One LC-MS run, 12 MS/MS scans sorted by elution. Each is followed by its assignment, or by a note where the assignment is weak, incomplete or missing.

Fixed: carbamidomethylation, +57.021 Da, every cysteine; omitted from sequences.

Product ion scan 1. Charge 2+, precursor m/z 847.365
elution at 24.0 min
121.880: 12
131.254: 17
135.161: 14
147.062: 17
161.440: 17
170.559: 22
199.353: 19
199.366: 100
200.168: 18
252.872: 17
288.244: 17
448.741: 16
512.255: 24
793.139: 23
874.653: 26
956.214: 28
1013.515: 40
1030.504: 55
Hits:
1. TNDM[+15.9949]DAGQVSFHNNK, probability 60%
2. none of these, probability 40%
Observed mass: 1692.715 Da
Peak identities: 512.255 [y4+]; 1030.504 [y9+]

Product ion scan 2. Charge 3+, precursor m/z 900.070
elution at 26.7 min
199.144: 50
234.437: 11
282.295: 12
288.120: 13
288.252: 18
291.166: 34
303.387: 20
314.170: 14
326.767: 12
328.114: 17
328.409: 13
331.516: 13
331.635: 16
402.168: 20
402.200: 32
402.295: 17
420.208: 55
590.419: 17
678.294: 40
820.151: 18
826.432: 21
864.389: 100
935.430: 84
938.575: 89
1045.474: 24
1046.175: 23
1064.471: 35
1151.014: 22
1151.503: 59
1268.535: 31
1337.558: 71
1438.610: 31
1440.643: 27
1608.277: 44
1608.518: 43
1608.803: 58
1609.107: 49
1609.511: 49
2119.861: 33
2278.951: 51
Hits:
1. VVDTEEKEDSKTADSEASVEEESGK, probability 99%
Modified residues: none
Elemental formula: C108H176N28O52
Share of listed intensity explained: 46%
Observed mass: 2697.188 Da
Peak identities: 291.166 [y3+]; 420.208 [y4+]; 678.294 [y6+]; 864.389 [y8+]; 935.430 [y9+]; 1064.471 [y10+]; 1151.503 [y11+]; 1337.558 [y13+]; 1438.610 [y14+]; 199.144 [b2+]; 314.170 [b3+]; 1045.474 [b9+]; 402.200 [y4-H2O+]; 288.120 [int. TAD]

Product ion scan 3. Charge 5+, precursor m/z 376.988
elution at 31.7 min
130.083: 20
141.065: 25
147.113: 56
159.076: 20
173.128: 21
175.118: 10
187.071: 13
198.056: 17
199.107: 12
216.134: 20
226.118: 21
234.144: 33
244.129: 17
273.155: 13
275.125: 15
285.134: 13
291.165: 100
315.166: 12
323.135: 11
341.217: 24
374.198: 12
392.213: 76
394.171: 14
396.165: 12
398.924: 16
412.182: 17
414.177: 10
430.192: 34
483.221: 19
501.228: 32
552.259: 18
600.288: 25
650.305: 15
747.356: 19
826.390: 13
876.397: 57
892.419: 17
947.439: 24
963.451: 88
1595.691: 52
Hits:
1. ADDKAPEVHHFEITGSK, probability 99%
Modified residues: none
Elemental formula: C82H125N23O28
Share of listed intensity explained: 64%
Observed mass: 1879.904 Da
Peak identities: 147.113 [y1+]; 234.144 [y2+]; 291.165 [y3+]; 392.213 [y4+]; 187.071 [b2+]; 430.192 [b4+]; 501.228 [b5+]; 826.390 [b8+]; 963.451 [b9+]; 216.134 [y2-H2O+]; 273.155 [y3-H2O+]; 374.198 [y4-H2O+]; 412.182 [b4-H2O+]; 483.221 [b5-H2O+]; 159.076 [a2+]; 244.129 [int. DK]; 275.125 [int. HH]; 285.134 [int. HF]; 315.166 [int. DKA]; 396.165 [int. HFE-H2O]; 414.177 [int. HFE]; 600.288 [int. PEVHH]; 747.356 [int. PEVHHF]

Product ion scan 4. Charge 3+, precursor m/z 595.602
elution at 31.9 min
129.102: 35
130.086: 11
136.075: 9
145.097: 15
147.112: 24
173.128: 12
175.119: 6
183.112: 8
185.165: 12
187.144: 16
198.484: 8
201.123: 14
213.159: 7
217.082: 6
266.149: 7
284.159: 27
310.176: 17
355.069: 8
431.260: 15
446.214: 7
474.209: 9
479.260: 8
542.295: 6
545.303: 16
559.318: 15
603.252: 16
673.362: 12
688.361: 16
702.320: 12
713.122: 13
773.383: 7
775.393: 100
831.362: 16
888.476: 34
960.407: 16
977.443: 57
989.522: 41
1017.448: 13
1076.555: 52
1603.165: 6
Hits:
1. [-17.0265]-QPQHEVEEKEEEYK, probability 99%
Modified residues: cyclisation to pyroglutamate on the N-terminus
Elemental formula: C77H113N19O30
Share of listed intensity explained: 24%
Source protein: Erythrocyte membrane protein, putative (A0A5K4F7L8)
Position in protein: 785-798
Observed mass: 1783.784 Da
Peak identities: 147.112 [y1+]; 310.176 [y2+]; 474.209 [b4+]; 603.252 [b5+]; 702.320 [b6+]; 831.362 [b7+]; 960.407 [b8+]; 129.102 [y1-H2O+]; 130.086 [y1-NH3+]; 446.214 [a4+]; 136.075 [imm Y]
Further peaks fit a co-eluting peptide: ISTLSEQGNLK (2+, m/z 595.32): 201.123 [b2+]; 431.260 [y4+]; 559.318 [y5+]; 688.361 [y6+]; 775.393 [y7+]; 888.476 [y8+]; 989.522 [y9+]; 1076.555 [y10+]

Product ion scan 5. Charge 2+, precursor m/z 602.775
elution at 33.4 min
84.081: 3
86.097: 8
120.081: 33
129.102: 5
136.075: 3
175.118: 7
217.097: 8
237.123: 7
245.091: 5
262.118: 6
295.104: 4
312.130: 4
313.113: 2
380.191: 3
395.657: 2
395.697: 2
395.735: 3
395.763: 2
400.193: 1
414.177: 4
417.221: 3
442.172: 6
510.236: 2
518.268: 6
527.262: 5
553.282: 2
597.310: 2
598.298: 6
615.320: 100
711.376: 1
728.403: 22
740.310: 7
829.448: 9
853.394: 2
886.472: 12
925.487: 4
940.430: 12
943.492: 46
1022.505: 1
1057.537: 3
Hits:
1. TYSIYCQNR, probability 90%
Modified residues: only the fixed ones
Elemental formula: C51H77N15O17S
Share of listed intensity explained: 14%
Observed mass: 1203.535 Da
Peak identities: 175.118 [y1+]; 417.221 [y3+]; 740.310 [y5+]; 853.394 [y6+]; 940.430 [y7+]; 400.193 [y3-NH3+]; 237.123 [a2+]; 86.097 [imm L/I]; 136.075 [imm Y]
Further peaks fit a co-eluting peptide: FNGGTLPTGANR (2+, m/z 602.81): 262.118 [b2+]; 518.268 [y5+]; 615.320 [y6+]; 728.403 [y7+]; 829.448 [y8+]; 886.472 [y9+]; 943.492 [y10+]; 1057.537 [y11+]

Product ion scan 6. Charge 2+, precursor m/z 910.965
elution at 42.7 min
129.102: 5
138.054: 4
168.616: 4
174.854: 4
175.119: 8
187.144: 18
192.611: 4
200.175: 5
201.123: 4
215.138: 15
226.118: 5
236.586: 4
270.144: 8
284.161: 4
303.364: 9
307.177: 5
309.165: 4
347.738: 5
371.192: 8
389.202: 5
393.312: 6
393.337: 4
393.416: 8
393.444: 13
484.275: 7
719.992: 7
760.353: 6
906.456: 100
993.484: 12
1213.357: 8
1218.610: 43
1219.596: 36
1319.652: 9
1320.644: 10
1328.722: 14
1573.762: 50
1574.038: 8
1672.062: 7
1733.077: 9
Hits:
1. TISTVTPQSPPVYSTDK, probability 90%
Modified residues: none
Elemental formula: C80H129N19O29
Share of listed intensity explained: 49%
Observed mass: 1819.915 Da
Peak identities: 906.456 [y8+]; 993.484 [y9+]; 1218.610 [y11+]; 1319.652 [y12+]; 215.138 [b2+]; 129.102 [y1-H2O+]; 284.161 [b3-H2O+]; 484.275 [b5-H2O+]; 187.144 [a2+]; 201.123 [int. IS]; 226.118 [int. PQ]; 389.202 [int. STVT]; 1320.644 [y12+ iso1]

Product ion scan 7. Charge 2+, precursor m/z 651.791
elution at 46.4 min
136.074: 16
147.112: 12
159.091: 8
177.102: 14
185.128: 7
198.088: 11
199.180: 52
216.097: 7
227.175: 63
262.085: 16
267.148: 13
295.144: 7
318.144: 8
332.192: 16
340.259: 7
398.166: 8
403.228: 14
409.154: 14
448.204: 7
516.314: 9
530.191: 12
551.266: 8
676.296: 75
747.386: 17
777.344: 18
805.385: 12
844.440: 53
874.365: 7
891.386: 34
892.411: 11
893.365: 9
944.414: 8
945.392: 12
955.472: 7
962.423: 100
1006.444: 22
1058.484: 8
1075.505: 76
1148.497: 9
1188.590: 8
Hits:
1. GPWSDNSPEWK, probability 90%
Modified residues: none
Elemental formula: C59H79N15O19
Share of listed intensity explained: 18%
Source protein: Calpain catalytic domain-containing protein (A0A5K4F2L7)
Position in protein: 395-405
Observed mass: 1301.567 Da
Peak identities: 147.112 [y1+]; 962.423 [y8+]; 1148.497 [y9+]; 944.414 [y8-H2O+]; 945.392 [y8-NH3+]; 159.091 [imm W]
Further peaks fit a co-eluting peptide: ILIANTPMDADK (2+, m/z 651.34): 227.175 [b2+]; 340.259 [b3+]; 448.204 [y4+]; 676.296 [y6+]; 777.344 [y7+]; 891.386 [y8+]; 1075.505 [y10+]; 1188.590 [y11+]

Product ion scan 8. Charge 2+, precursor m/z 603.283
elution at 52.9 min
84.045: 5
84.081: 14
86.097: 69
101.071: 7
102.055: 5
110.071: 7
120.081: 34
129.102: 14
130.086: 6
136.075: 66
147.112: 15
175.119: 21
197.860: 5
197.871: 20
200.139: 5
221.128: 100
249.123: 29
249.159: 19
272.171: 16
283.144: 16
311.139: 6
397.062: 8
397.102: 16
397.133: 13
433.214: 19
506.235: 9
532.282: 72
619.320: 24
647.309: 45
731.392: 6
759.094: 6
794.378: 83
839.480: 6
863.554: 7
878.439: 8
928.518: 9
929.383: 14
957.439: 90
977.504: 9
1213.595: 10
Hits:
1. TFYFDVGSNR, probability 99%
Modified residues: none
Elemental formula: C55H76N14O17
Share of listed intensity explained: 62%
Source protein: PUR-alpha-like protein (PUR-alpha, Q9NGC4)
Position in protein: 180-189
Observed mass: 1204.551 Da
Peak identities: 175.119 [y1+]; 433.214 [y4+]; 532.282 [y5+]; 647.309 [y6+]; 794.378 [y7+]; 957.439 [y8+]; 249.123 [b2+]; 221.128 [a2+]; 283.144 [int. FY-CO]; 311.139 [int. FY]; 120.081 [imm F]; 136.075 [imm Y]

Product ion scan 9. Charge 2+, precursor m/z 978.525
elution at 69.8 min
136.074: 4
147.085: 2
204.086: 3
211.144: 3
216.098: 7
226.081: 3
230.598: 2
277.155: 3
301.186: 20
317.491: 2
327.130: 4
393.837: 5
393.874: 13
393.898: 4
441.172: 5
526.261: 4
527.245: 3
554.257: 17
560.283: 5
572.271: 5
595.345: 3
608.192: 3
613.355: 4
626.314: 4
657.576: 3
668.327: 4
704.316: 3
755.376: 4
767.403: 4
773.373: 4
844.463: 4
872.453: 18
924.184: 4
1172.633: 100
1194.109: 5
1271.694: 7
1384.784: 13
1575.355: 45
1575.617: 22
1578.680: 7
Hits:
1. ENTNILVPLTSTLCVPGK, probability 90%
Modified residues: only the fixed ones
Elemental formula: C85H146N22O28S
Share of listed intensity explained: 53%
Source protein: Putative prefoldin subunit (A0A3Q0KHP7)
Position in protein: 59-76
Observed mass: 1955.035 Da
Peak identities: 301.186 [y3+]; 560.283 [y5+]; 1172.633 [y11+]; 1271.694 [y12+]; 1384.784 [y13+]; 572.271 [b5+]; 226.081 [b2-H2O+]; 327.130 [b3-H2O+]; 441.172 [b4-H2O+]; 554.257 [b5-H2O+]; 668.327 [b6-NH3+]; 767.403 [b7-NH3+]; 216.098 [a2+]; 211.144 [int. PL]; 613.355 [int. PLTSTL]

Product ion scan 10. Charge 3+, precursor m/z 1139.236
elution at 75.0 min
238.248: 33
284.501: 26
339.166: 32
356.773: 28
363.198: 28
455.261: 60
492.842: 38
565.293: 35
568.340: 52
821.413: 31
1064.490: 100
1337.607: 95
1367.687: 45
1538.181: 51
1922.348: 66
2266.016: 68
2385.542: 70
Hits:
1. QINVIPEGIQQETTLSDIVCLNEQQTTSTR, probability 60%
2. none of these, probability 40%
Observed mass: 3414.686 Da
Peak identities: 363.198 [y3+]; 565.293 [y5+]; 821.413 [y7+]; 1064.490 [y9+]; 1337.607 [y11+]; 455.261 [b4+]; 568.340 [b5+]; 339.166 [b3-NH3+]

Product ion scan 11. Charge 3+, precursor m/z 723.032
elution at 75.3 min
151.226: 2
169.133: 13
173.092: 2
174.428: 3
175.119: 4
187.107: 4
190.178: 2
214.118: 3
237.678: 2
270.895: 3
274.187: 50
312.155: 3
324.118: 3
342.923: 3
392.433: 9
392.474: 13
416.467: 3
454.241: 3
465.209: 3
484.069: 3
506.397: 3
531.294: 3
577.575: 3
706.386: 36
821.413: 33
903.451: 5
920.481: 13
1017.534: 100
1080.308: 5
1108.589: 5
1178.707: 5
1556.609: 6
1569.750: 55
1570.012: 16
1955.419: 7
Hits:
1. GGVM[+15.9949]SQYLANLPVDGFIDVR, probability 90%
Modified residues: oxidation on M4
Elemental formula: C96H151N25O30S
Share of listed intensity explained: 58%
Source protein: NADH-cytochrome b5 reductase (G4LXR9)
Position in protein: 127-146
Observed mass: 2166.074 Da
Peak identities: 175.119 [y1+]; 274.187 [y2+]; 706.386 [y6+]; 821.413 [y7+]; 920.481 [y8+]; 1017.534 [y9+]; 214.118 [b3+]; 903.451 [y8-NH3+]; 312.155 [int. PVD]

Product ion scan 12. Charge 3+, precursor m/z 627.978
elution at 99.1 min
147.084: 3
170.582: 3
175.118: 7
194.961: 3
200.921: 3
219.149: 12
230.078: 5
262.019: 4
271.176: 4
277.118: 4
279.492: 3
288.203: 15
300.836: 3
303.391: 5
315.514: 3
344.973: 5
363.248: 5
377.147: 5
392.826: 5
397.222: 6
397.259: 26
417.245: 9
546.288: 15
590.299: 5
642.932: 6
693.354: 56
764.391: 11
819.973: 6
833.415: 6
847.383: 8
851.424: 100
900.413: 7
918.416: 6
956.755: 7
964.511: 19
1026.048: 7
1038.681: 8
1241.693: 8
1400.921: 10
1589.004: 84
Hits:
1. VFGGDLEEALSAFEELR, probability 99%
Modified residues: none
Elemental formula: C84H128N20O29
Share of listed intensity explained: 57%
Source protein: TLC domain-containing protein (A0A3Q0KQN8)
Position in protein: 2-18
Observed mass: 1880.912 Da
Peak identities: 175.118 [y1+]; 288.203 [y2+]; 417.245 [y3+]; 546.288 [y4+]; 693.354 [y5+]; 764.391 [y6+]; 851.424 [y7+]; 964.511 [y8+]; 847.383 [b8+]; 918.416 [b9+]; 271.176 [y2-NH3+]; 833.415 [y7-H2O+]; 900.413 [b9-H2O+]; 219.149 [a2+]; 230.078 [int. GGD]; 277.118 [int. FE]; 377.147 [int. FGGD]

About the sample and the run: Origin (species): Schistosoma mansoni. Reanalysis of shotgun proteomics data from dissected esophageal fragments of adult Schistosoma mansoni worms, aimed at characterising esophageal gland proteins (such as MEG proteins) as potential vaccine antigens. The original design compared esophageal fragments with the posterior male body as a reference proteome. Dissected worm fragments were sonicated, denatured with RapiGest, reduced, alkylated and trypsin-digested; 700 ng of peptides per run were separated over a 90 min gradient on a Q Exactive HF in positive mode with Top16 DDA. Sample conditions: material: esophageal fragment of adult worm; time: adult, 45 days after mouse infection. Protein digestion was performed with trypsin. Which instrument? Q Exactive HF.